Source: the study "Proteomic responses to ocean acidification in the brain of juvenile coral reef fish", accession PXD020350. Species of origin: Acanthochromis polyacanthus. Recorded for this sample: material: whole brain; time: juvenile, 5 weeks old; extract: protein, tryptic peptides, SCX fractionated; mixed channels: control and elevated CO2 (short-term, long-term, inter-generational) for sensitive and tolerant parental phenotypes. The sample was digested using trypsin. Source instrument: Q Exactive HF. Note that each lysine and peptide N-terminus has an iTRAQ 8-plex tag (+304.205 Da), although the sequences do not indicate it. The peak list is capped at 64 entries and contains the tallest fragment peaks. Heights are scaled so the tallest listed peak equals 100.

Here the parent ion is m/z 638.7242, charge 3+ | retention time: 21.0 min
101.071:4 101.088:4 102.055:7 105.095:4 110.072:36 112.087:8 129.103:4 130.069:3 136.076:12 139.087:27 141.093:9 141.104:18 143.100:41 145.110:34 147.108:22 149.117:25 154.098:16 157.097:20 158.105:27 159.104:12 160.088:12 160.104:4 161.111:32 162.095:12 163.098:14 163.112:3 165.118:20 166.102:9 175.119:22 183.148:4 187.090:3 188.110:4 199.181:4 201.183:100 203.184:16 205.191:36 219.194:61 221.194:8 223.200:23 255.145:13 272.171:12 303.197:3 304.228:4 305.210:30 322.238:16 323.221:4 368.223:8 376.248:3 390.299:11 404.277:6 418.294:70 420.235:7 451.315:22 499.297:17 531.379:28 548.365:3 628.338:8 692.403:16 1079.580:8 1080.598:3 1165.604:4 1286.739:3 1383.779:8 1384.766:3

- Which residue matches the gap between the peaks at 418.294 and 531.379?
  A residue mass of 113.084, that of leucine or isoleucine (L/I), matches the observed gap of 113.085.

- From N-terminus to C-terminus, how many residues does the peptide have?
  The peptide is 12 residues long.

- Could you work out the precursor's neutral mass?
  The neutral mass is 1913.151 Da, from (m/z − 1.00728) × 3.

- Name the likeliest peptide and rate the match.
  1. ILPPEKEGGLPR, probability 99%

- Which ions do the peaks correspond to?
  E immonium: 102.055
R-NH3 immonium: 112.087
y1: 175.119
y2-NH3: 255.145
y2: 272.171
cleaved tag: 305.210
y3-NH3: 368.223
a1: 390.299
b1: 418.294
y5: 499.297
b2: 531.379
y6: 628.338
y10 2+: 692.403
y9: 1286.739
y10: 1383.779

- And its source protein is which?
  Calcium-transporting ATPase (A0A3Q1GYX2), residues 526 to 537 (shared; other genes: 3).

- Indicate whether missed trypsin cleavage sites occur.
  1: after K6.